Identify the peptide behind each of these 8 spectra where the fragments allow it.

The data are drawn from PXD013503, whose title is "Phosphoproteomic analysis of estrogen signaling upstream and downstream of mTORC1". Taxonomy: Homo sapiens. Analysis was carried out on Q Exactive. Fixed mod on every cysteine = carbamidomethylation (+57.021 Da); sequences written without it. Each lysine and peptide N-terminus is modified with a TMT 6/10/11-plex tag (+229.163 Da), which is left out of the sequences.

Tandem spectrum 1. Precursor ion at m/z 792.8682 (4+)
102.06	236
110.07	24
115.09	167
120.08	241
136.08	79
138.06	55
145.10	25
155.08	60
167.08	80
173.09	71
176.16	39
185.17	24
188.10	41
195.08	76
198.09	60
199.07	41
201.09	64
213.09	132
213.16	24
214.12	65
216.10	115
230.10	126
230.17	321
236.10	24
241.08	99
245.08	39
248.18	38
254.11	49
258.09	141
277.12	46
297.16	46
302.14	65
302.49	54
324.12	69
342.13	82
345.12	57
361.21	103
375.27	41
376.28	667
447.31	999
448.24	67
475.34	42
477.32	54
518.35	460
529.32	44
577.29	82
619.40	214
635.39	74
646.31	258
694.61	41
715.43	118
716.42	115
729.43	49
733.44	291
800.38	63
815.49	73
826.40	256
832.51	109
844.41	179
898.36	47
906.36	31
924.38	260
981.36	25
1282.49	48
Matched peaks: -
Sequence: unidentified
Precursor neutral mass: 3167.444 Da

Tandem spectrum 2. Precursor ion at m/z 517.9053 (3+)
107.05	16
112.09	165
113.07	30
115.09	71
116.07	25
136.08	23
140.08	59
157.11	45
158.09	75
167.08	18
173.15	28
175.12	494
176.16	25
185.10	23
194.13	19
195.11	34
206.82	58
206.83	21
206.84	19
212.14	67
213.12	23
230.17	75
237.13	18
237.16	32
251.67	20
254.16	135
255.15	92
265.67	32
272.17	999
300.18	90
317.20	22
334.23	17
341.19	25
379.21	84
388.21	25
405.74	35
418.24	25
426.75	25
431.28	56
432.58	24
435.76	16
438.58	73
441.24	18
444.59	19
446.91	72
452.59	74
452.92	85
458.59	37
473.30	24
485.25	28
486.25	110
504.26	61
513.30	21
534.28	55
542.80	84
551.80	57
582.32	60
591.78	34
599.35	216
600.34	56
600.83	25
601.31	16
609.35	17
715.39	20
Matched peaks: y1 at 175.12, y2 at 272.17, b1 at 317.20, b2 at 473.30, b2^2+ at 237.16, b3^2+ at 265.67, y1-H2O at 157.11, y1-NH3 at 158.09, y2-H2O at 254.16, y2-NH3 at 255.15, y3-H3PO4 at 341.19, y4-H3PO4 at 504.26, y6-H3PO4^2+ at 379.21, b3-NH3 at 513.30, b4-H3PO4 at 599.35, b4-H3PO4^2+ at 300.18, b6-H3PO4^2+ at 426.75, b8-H3PO4^2+ at 591.78, precursor-H3PO4^3+ at 485.25, imm(R-NH3) at 112.09, imm(Y) at 136.08, whole tag at 230.17, b4-H3PO4 isotope at 600.34
Sequence: SRGS[+79.9663]PRYS[+79.9663]PR [high, 99%]
Share of listed intensity explained: 64%
Bond coverage: 5 of 9
Protein match: Serine/arginine-rich splicing factor 1 (SRSF1, Q07955)
Position in protein: 231-240
Precursor neutral mass: 1550.694 Da

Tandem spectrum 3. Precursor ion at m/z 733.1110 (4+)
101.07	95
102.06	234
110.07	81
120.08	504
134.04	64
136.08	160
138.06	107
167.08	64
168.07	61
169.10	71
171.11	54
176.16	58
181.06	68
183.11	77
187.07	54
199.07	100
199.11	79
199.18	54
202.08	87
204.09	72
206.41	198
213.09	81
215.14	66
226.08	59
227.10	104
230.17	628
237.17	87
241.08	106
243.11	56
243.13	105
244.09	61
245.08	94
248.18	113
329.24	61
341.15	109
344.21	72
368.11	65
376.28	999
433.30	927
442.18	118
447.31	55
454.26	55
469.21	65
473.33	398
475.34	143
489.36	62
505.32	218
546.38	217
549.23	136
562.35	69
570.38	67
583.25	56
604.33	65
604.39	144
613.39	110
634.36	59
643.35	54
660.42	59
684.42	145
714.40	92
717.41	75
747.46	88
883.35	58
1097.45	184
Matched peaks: -
Sequence: unknown
Precursor neutral mass: 2928.415 Da

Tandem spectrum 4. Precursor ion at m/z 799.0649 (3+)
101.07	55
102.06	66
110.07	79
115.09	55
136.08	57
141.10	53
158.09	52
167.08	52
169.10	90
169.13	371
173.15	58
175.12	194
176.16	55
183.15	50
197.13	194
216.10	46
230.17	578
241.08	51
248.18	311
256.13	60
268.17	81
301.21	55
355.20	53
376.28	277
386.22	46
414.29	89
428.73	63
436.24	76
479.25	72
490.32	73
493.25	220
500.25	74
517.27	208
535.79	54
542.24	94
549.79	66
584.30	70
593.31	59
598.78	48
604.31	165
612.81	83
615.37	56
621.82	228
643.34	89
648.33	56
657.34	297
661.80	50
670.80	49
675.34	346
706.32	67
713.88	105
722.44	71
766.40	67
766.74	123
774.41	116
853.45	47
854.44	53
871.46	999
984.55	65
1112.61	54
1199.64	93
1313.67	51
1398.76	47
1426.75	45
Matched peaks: y1 at 175.12, y5 at 517.27, y6 at 604.31, y7 at 675.34, y8 at 774.41, y9 at 871.46, y9^2+ at 436.24, y10 at 984.55, y12 at 1112.61, y13 at 1199.64, b7^2+ at 542.24, b8^2+ at 598.78, b10^2+ at 670.80, b11^2+ at 706.32, y1-NH3 at 158.09, y5-NH3 at 500.25, y7-H2O at 657.34, y9-H2O at 853.45, y9-NH3 at 854.44, b2-H3PO4 at 386.22, b6-H3PO4^2+ at 428.73, b7-H3PO4^2+ at 493.25, b8-H3PO4^2+ at 549.79, b9-H3PO4^2+ at 593.31, b10-H3PO4^2+ at 621.82, b10-H2O^2+ at 661.80, b11-H3PO4 at 1313.67, b12-H3PO4 at 1426.75, b12-H3PO4^2+ at 713.88, precursor-H3PO4^3+ at 766.40, int. PA-CO at 141.10, int. PA at 169.10, int. PV-CO at 169.13, int. PV at 197.13, int. SGA at 216.10, int. ASP at 256.13, int. PVA at 268.17, int. PVAS at 355.20, imm(Q) at 101.07, imm(E) at 102.06, whole tag at 230.17, precursor-H3PO4^3+ isotope at 766.74
Sequence: SS[+79.9663]RGQEEISGALPVASPASSR [low, 50%] or S[+79.9663]SRGQEEISGALPVASPASSR [low, 50%]
Protein match: Methionine synthase reductase (MTRR, Q9UBK8)
Position in protein: 156-176
Precursor neutral mass: 2394.173 Da

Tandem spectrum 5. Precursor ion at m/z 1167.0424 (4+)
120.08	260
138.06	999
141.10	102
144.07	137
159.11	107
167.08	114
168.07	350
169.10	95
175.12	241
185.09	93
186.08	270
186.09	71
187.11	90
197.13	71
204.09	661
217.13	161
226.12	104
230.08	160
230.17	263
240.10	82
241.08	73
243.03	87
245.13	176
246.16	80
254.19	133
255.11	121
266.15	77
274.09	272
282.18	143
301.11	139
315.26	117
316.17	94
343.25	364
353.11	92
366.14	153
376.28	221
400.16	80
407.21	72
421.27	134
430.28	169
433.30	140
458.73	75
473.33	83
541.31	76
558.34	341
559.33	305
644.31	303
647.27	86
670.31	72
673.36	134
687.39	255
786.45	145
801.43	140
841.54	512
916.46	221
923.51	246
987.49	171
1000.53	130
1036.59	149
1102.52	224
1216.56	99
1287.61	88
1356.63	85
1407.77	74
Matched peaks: -
Sequence: not identified
Precursor neutral mass: 4664.140 Da

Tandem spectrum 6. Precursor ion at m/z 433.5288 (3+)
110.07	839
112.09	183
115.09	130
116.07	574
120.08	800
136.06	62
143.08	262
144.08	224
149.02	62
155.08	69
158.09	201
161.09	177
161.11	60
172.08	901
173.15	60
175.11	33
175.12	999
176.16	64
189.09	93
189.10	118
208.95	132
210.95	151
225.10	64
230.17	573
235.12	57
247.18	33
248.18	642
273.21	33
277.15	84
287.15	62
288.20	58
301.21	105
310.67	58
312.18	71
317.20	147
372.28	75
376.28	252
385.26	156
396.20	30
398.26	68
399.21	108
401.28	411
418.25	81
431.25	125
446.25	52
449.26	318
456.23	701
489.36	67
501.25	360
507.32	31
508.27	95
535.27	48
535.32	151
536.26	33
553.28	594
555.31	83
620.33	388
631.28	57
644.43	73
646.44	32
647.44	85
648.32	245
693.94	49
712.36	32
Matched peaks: y1 at 175.12, y2 at 312.18, y3 at 399.21, y4 at 456.23, y5 at 553.28, y5^2+ at 277.15, b1 at 317.20, y1-NH3 at 158.09, y5-H2O at 535.27, y5-NH3 at 536.26, b3-H3PO4 at 501.25, b4-H3PO4 at 648.32, int. PG at 155.08, int. SH at 225.10, imm(H) at 110.07, imm(R-NH3) at 112.09, imm(F) at 120.08, whole tag at 230.17
Sequence: SDS[+79.9663]FPGSHR [fairly high, 95%]
Share of listed intensity explained: 47%
Bond coverage: 6 of 8
Protein match: Rho guanine nucleotide exchange factor 5 (ARHGEF5, Q12774)
Position in protein: 604-612
Precursor neutral mass: 1297.565 Da

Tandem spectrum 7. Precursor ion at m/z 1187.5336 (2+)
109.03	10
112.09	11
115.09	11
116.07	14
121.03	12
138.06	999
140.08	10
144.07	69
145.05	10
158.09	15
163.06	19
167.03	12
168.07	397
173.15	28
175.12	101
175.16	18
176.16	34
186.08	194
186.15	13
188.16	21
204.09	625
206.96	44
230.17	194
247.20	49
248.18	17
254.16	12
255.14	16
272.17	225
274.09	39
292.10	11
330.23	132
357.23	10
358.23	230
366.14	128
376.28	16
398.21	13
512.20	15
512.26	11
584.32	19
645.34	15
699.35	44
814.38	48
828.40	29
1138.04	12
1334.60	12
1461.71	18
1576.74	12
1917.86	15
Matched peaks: -
Sequence: none found
Precursor neutral mass: 2373.053 Da

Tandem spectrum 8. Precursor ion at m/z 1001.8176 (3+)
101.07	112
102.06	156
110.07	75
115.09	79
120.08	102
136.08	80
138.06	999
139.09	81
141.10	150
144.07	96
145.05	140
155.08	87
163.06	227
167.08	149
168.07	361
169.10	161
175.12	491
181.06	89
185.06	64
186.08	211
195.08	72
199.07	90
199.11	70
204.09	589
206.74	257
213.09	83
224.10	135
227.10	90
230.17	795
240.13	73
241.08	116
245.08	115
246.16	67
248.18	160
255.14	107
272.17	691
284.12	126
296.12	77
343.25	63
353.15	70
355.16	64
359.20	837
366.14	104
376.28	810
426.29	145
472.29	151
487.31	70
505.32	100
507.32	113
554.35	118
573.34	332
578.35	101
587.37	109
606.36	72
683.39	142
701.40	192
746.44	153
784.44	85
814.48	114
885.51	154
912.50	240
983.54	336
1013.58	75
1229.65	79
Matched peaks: y1 at 175.12, y2 at 272.17, y3 at 359.20, y4 at 472.29, y5 at 573.34, y6 at 701.40, y7 at 814.48, y8 at 885.51, y9 at 1013.58, y11 at 1229.65, b2 at 426.29, b3 at 554.35, b4 at 683.39, b5 at 784.44, b6 at 912.50, b7 at 983.54, y2-NH3 at 255.14, int. PGE at 284.12, imm(Q) at 101.07, imm(E) at 102.06, whole tag at 230.17
Sequence: PVQETQAPES[+79.9663]PGENSEQALQTLSPR with an M+1 precursor [fairly high, 95%]
Share of listed intensity explained: 44%
Bond coverage: 16 of 24
Protein match: Mitochondrial antiviral-signaling protein (MAVS, Q7Z434)
Position in protein: 143-167
Precursor neutral mass: 3002.431 Da (M+1 peak)